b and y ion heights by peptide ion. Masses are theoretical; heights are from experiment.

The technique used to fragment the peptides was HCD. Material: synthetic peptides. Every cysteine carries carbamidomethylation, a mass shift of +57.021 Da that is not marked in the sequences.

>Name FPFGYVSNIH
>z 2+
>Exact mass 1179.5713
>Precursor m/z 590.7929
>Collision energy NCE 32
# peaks
156.077 : 100 y1+ | 245.128 : 47 b2+ | 269.161 : 13 y2+ | 383.204 : 12 y3+ | 449.218 : 9 b4+ | 468.732 : 8 y8++
470.236 : 37 y4+ | 517.259 : 69 y9++ | 569.304 : 32 y5+ | 732.367 : 17 y6+ | 789.389 : 83 y7+ | 912.425 : 12 b8+
936.457 : 75 y8+

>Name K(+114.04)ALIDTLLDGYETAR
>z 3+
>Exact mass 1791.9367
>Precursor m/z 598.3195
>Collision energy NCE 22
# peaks
175.119 : 2 y1+ | 246.156 : 3 y2+ | 314.182 : 2 b2+ | 320.158 : 3 y5++ | 347.204 : 9 y3+ | 348.669 : 2 y6++
378.716 : 4 b6++ | 406.183 : 7 y7++ | 427.266 : 4 b3+ | 435.258 : 19 b7++ | 462.725 : 20 y8++ | 476.246 : 23 y4+
491.800 : 14 b8++ | 519.267 : 2 y9++ | 540.350 : 5 b4+ | 549.314 : 12 b9++ | 577.824 : 5 b10++ | 639.310 : 17 y5+
655.377 : 4 b5+ | 659.356 : 2 b11++ | 696.331 : 51 y6+ | 723.877 : 2 b12++ | 756.425 : 43 b6+ | 811.358 : 100 y7+
869.509 : 84 b7+ | 924.442 : 29 y8+ | 982.593 : 7 b8+ | 1097.620 : 3 b9+ | 1154.642 : 6 b10+

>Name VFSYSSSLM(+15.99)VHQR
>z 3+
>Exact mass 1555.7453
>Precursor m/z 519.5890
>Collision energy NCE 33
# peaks
175.119 : 71 y1+ | 247.144 : 87 b2+ | 303.178 : 81 y2+ | 334.176 : 13 b3+ | 440.236 : 98 y3+ | 443.732 : 43 y7++
487.248 : 85 y8++ | 530.764 : 100 y9++ | 539.305 : 64 y4+ | 612.296 : 44 y10++ | 655.812 : 73 y11++ | 686.340 : 76 y5+
729.346 : 10 y12++ | 799.424 : 44 y6+ | 886.456 : 49 y7+ | 973.488 : 70 y8+ | 1060.520 : 97 y9+

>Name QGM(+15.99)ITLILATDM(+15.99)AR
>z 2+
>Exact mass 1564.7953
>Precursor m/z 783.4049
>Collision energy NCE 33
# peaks
175.119 : 22 y1+ | 186.087 : 16 b2+ | 246.156 : 4 y2+ | 333.123 : 53 b3+ | 393.191 : 20 y3+ | 446.207 : 11 b4+
508.218 : 11 y4+ | 547.254 : 6 b5+ | 609.266 : 26 y5+ | 660.339 : 12 b6+ | 680.303 : 63 y6+ | 773.423 : 5 b7+
793.387 : 100 y7+ | 906.471 : 74 y8+ | 1019.555 : 43 y9+ | 1120.603 : 47 y10+ | 1233.687 : 19 y11+

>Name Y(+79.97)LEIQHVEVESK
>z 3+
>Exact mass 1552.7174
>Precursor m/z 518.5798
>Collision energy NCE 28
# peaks
147.113 : 48 y1+ | 234.145 : 31 y2+ | 357.121 : 39 b2+ | 414.217 : 25 y7++ | 462.256 : 7 y4+ | 478.246 : 8 y8++
534.788 : 40 y9++ | 591.298 : 27 y5+ | 599.309 : 100 y10++ | 655.851 : 27 y11++ | 690.367 : 17 y6+ | 827.426 : 33 y7+

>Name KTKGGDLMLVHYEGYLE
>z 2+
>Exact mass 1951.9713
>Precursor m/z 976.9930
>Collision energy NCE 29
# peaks
148.060 : 11 y1+ | 230.150 : 17 b2+ | 261.145 : 14 y2+ | 358.245 : 11 b3+ | 587.315 : 23 b6+ | 590.829 : 23 b11++
672.361 : 21 b12++ | 700.399 : 16 b7+ | 736.882 : 40 b13++ | 765.393 : 49 b14++ | 773.335 : 15 y6+ | 831.439 : 9 b8+
846.924 : 100 b15++ | 862.422 : 30 y15++ | 903.466 : 97 b16++ | 910.394 : 58 y7+ | 912.945 : 25 y16++ | 944.523 : 34 b9+
1009.463 : 18 y8+ | 1043.592 : 47 b10+ | 1122.547 : 10 y9+ | 1180.651 : 29 b11+

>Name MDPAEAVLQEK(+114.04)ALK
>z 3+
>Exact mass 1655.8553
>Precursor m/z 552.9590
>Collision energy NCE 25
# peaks
147.113 : 14 y1+ | 247.075 : 50 b2+ | 260.197 : 5 y2+ | 331.234 : 6 y3+ | 415.740 : 4 y6++ | 472.282 : 11 y7++
544.207 : 2 b5+ | 573.372 : 9 y4+ | 615.244 : 9 b6+ | 621.856 : 5 y10++ | 657.375 : 5 y11++ | 702.414 : 22 y5+
705.901 : 100 y12++ | 714.313 : 14 b7+ | 755.882 : 2 b13++ | 763.415 : 18 y13++ | 830.473 : 22 y6+ | 943.557 : 18 y7+
1042.625 : 4 y8+ | 1113.663 : 5 y9+

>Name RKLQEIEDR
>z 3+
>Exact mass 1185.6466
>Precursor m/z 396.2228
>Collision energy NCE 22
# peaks
175.119 : 75 y1+ | 384.740 : 25 b6++ | 419.188 : 100 y3+ | 506.775 : 100 b8++ | 532.273 : 50 y4+ | 661.315 : 50 y5+

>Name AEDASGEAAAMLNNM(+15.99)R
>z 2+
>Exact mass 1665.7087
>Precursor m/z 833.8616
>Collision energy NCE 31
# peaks
175.119 : 13 y1+ | 201.087 : 51 b2+ | 316.114 : 100 b3+ | 322.154 : 5 y2+ | 387.151 : 22 b4+ | 436.197 : 16 y3+
474.183 : 13 b5+ | 531.205 : 15 b6+ | 550.240 : 36 y4+ | 660.247 : 9 b7+ | 663.324 : 38 y5+ | 731.284 : 5 b8+
794.365 : 46 y6+ | 865.402 : 73 y7+ | 936.439 : 58 y8+ | 1007.476 : 52 y9+ | 1136.519 : 13 y10+ | 1193.540 : 35 y11+
1280.572 : 24 y12+ | 1351.609 : 4 y13+

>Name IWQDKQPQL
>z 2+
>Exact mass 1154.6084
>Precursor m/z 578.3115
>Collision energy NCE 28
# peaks
132.102 : 25 y1+ | 300.171 : 83 b2+ | 357.213 : 62 y3+ | 512.764 : 23 b8++ | 521.769 : 29 y8++ | 613.367 : 10 y5+
728.394 : 34 y6+ | 799.410 : 43 b6+ | 856.452 : 100 y7+ | 1042.532 : 12 y8+

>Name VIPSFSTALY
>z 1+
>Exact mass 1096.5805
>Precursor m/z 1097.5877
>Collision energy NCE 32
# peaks
182.081 : 3 y1+ | 213.160 : 17 b2+ | 295.165 : 13 y2+ | 310.213 : 5 b3+ | 366.202 : 3 y3+ | 397.245 : 2 b4+
467.250 : 2 y4+ | 544.313 : 7 b5+ | 554.282 : 3 y5+ | 631.345 : 6 b6+ | 701.350 : 5 y6+ | 732.393 : 6 b7+
803.430 : 53 b8+ | 885.435 : 100 y8+ | 916.514 : 9 b9+ | 998.519 : 2 y9+